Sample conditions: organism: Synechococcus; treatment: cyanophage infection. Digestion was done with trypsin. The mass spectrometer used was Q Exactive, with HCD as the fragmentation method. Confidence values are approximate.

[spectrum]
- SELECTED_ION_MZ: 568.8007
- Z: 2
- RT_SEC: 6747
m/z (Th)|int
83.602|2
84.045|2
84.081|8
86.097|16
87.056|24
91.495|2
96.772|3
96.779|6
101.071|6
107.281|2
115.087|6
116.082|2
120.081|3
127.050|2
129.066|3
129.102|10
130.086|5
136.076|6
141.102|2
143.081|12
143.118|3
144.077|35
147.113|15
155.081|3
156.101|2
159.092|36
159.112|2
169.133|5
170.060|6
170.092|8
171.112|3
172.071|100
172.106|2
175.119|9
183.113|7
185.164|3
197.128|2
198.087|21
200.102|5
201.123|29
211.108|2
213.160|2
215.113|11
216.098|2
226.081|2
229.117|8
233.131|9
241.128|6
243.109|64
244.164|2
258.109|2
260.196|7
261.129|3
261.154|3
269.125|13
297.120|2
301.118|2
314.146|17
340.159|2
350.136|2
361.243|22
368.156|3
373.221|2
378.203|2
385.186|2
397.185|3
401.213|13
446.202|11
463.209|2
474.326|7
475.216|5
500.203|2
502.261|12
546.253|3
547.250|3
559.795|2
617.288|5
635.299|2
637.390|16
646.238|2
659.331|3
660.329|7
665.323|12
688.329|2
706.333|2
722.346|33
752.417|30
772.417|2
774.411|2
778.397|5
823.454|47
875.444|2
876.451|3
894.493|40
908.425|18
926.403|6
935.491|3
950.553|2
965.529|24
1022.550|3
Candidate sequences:
* [Carbamidomethyl]-GGAAADYITIK (prob. 0.85)
Modifications: carbamidomethylation on the N-terminus | Theoretical neutral mass: 1135.5873 Da | Mass error: -0.4 ppm | Residues whose order the peaks leave open: none
Annotated peaks: 84.081: imm. K-NH3, 86.097: imm. L/I, 87.056: a1, 101.071: internal GA-CO, 115.087: internal AA-CO, 129.066: internal GA, 129.102: y1-H2O, 130.086: y1-NH3, 136.076: imm. Y, 143.081: internal AA, 144.077: a2, 147.113: y1, 172.071: b2, 200.102: internal GAA, 215.113: a3, 243.109: b3, 258.109: internal AAD, 260.196: y2, 314.146: b4, 350.136: internal ADY, 361.243: y3, 378.203: internal YIT, 385.186: b5, 474.326: y4, 559.795: parent-H2O^2, 637.390: y5, 752.417: y6, 823.454: y7, 894.493: y8, 965.529: y9, 1022.550: y10